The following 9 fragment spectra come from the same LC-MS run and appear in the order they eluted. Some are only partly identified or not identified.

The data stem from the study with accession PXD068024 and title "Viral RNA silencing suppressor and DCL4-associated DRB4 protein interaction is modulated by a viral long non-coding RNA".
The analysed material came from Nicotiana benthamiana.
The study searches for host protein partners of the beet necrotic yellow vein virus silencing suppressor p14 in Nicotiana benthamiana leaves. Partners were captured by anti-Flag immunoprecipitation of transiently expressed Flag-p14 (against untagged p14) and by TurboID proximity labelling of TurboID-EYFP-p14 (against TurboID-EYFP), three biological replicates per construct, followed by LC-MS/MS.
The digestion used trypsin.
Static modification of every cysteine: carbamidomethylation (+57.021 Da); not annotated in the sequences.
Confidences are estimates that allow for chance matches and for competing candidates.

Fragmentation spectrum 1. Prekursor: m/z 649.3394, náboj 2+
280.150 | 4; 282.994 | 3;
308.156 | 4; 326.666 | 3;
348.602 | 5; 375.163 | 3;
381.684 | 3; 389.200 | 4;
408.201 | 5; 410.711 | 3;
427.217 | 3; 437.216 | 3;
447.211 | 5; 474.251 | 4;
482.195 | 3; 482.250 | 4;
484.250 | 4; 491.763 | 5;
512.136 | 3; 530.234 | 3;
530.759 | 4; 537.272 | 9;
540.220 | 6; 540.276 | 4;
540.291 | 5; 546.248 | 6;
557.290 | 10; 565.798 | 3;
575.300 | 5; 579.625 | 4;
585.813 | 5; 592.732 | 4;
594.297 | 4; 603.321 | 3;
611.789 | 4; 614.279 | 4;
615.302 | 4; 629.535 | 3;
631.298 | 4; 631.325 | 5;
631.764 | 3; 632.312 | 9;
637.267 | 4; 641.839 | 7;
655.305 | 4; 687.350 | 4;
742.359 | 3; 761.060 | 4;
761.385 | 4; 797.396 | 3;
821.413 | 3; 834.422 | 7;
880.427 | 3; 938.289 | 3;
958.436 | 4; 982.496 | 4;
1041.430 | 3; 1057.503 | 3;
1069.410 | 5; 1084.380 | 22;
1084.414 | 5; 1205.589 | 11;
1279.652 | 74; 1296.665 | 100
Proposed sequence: no peptide assigned

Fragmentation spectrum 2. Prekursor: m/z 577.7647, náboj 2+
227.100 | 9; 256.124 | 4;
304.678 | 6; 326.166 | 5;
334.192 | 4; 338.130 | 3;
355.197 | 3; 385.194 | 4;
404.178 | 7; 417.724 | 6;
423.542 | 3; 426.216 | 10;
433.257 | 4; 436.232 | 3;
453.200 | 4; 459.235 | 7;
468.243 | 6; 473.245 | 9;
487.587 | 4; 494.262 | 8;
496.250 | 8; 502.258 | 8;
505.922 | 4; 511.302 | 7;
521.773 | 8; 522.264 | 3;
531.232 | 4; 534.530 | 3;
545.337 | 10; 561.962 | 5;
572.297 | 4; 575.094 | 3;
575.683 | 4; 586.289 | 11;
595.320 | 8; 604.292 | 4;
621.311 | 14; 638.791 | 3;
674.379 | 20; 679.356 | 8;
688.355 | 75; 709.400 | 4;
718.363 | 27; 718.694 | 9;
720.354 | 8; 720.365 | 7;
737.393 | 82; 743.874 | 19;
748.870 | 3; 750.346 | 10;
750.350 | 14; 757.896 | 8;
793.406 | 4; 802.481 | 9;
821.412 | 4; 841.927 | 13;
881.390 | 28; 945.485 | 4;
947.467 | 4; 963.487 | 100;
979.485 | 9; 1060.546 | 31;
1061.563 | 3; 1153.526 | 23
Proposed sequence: SSVMEQGFNR 75%; else something else 25%
Ions assigned:
y3 436.23
y5-17 604.29
y5 621.31
y6 750.35
y7 881.39

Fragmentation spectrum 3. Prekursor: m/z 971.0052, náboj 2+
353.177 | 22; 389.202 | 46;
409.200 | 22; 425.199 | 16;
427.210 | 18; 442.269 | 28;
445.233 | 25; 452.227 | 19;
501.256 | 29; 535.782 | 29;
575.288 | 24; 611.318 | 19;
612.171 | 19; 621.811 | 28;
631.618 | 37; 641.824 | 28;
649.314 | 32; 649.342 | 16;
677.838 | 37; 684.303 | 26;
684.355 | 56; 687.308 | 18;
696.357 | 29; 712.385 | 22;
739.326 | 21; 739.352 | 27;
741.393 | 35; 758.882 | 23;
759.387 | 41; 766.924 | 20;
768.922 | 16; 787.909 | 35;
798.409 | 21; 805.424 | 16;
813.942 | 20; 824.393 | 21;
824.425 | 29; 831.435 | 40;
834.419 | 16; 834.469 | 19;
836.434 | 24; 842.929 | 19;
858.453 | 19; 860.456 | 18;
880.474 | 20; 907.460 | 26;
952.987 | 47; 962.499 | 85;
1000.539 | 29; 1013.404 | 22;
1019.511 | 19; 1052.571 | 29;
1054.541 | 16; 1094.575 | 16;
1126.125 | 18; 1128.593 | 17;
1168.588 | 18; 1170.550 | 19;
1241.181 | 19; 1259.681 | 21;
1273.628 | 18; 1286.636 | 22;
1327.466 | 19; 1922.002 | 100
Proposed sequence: no confident match

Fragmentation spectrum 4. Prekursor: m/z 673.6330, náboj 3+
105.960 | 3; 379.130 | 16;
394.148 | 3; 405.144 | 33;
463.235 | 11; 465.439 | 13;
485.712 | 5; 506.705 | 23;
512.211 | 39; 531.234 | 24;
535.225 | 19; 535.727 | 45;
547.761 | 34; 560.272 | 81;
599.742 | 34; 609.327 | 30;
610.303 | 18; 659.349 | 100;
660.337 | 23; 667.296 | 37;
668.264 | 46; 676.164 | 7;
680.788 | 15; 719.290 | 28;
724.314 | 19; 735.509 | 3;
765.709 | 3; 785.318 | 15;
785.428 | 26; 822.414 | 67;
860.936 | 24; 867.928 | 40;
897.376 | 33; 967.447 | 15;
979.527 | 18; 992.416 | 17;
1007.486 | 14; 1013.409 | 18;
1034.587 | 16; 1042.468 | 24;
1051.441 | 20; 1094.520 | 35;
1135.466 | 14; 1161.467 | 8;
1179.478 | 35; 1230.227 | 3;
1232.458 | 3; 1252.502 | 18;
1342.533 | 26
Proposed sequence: unidentified

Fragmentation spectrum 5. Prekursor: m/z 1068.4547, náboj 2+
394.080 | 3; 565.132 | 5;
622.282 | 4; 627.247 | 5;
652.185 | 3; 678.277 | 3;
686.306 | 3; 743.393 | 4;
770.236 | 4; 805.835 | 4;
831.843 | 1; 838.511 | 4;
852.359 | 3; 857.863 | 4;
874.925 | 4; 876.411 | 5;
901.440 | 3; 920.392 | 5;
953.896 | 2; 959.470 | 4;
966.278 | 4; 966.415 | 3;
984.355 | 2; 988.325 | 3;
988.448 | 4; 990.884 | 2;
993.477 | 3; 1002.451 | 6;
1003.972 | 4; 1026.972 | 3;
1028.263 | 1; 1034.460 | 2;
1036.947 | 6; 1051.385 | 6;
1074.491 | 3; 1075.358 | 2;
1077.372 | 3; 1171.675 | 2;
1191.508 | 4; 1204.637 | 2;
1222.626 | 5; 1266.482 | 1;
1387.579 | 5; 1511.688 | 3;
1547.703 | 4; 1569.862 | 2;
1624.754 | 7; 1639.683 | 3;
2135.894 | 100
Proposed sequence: none found

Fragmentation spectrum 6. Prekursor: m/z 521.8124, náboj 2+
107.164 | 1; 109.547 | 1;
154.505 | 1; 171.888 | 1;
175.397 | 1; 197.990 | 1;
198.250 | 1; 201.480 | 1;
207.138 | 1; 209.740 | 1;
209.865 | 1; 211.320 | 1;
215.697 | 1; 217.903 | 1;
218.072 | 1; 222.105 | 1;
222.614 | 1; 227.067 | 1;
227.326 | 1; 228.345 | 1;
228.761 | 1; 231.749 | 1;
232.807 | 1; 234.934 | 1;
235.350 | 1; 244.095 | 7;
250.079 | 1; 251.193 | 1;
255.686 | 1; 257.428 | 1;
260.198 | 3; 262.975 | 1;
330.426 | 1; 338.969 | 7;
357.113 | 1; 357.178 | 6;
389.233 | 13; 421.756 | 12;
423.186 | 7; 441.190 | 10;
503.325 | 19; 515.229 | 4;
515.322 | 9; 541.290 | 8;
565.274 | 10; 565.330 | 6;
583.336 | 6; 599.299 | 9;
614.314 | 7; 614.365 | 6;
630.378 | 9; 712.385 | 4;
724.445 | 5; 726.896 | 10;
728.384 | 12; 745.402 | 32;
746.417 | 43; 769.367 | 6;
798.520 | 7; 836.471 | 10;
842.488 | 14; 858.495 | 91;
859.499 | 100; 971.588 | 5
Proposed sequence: AILDQIELK 80%; else something else 20%
Ions assigned:
y2 260.20
y3 389.23
b5 541.29
y5 630.38
y6-17 728.38
y6 745.40
y7 858.50
y7 isotope 859.50
y8 971.59

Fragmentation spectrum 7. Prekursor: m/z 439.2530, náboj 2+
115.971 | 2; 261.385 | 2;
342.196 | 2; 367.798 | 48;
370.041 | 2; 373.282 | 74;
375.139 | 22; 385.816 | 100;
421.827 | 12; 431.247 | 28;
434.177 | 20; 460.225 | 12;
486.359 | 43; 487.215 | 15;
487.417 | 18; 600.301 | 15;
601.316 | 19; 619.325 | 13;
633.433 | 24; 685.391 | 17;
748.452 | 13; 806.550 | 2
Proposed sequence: EDFLLIK 75%; else something else 25%
Ions assigned:
y3 373.28
y4 486.36
b4-18 487.22
b5-18 600.30
y5 633.43
y6 748.45

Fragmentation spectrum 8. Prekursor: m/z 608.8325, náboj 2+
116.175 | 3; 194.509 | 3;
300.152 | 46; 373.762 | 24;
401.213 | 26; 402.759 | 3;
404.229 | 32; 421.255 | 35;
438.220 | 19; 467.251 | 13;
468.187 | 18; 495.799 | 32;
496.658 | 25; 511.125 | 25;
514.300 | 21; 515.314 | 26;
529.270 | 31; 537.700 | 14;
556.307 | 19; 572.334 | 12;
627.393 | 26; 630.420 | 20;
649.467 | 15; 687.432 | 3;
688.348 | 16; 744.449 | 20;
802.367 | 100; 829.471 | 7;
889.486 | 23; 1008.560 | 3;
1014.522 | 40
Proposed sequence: no confident match

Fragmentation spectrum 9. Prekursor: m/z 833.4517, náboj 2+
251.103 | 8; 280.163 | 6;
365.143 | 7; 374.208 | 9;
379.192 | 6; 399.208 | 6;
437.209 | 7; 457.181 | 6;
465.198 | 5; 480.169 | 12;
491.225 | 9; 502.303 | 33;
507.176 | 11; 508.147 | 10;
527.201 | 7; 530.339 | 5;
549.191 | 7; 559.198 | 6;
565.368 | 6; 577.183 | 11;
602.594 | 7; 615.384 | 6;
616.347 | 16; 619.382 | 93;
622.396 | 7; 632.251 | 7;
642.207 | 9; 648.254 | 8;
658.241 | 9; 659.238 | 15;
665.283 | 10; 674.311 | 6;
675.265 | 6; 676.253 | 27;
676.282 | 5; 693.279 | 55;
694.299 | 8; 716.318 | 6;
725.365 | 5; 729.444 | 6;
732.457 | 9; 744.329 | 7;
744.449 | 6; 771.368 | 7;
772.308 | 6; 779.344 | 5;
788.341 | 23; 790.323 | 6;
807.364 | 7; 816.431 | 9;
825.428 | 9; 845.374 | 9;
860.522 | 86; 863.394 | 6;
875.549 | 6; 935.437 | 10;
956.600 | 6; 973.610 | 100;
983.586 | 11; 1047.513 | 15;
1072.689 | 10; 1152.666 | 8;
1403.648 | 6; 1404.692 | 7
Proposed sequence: none found